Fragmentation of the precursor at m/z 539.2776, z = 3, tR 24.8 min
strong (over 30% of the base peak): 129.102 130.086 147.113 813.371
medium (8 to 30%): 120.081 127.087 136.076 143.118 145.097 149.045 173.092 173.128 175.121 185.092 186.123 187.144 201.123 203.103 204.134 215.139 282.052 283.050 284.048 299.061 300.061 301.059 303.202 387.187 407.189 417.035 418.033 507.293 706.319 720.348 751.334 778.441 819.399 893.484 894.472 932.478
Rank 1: ATITTTTLPSHDETK
Confidence: 60%
Next best: something unlisted (prob. 40%)
Precursor neutral mass: 1614.811 Da
Peaks accounted for:
ion	m/z
y1-H2O	129.102
y1-NH3	130.086
a2	145.097
y1	147.113
b2	173.092
y7^2	407.189
y7	813.371

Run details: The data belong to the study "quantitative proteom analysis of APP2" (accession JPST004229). Sample from Arabidopsis thaliana. Proteolysis: trypsin. Fragmentation by HCD; spectra measured on Orbitrap Exploris 480.